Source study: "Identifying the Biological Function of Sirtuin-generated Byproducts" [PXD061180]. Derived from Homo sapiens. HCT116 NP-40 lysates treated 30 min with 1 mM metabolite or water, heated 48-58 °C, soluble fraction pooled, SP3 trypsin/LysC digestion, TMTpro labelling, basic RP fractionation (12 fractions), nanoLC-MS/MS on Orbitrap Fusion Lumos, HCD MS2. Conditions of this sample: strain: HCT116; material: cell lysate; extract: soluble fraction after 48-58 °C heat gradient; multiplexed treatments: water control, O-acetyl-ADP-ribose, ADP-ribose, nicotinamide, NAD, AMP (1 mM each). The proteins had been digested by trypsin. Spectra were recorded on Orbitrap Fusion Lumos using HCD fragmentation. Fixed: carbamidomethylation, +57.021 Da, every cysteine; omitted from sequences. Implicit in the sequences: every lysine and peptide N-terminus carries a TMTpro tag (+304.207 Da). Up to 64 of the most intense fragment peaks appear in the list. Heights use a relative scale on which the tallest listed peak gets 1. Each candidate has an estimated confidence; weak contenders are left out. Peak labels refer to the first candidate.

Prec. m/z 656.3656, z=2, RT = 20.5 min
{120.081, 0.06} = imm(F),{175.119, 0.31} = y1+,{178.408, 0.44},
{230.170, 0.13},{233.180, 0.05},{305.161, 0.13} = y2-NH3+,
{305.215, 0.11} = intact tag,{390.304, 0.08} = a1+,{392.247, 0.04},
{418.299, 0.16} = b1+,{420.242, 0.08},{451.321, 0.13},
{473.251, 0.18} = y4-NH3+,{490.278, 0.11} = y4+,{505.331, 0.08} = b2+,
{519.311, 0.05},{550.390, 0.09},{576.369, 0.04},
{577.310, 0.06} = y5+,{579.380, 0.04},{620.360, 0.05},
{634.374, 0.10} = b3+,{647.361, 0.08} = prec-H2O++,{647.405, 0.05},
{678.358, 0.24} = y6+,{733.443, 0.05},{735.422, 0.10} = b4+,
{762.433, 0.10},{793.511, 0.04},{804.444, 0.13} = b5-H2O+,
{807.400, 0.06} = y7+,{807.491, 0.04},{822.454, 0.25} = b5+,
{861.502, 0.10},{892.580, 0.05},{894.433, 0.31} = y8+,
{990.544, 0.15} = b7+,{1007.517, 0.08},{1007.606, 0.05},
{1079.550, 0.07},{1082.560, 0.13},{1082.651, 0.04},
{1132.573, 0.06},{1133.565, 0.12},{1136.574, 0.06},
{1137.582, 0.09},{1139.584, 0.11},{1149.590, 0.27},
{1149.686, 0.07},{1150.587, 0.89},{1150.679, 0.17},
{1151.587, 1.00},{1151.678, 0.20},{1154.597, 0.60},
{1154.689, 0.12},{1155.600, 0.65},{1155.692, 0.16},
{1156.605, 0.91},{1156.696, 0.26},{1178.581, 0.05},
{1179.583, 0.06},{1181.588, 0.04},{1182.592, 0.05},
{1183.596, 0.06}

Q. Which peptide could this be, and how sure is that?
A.
  LSETSPAFR | 99%

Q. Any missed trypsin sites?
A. It has none.

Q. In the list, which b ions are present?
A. b1, b2, b3, b4, b5 and b7.

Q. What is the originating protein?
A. tRNA (guanine(26)-N(2))-dimethyltransferase (TRMT1, Q9NXH9), residues 513 to 521.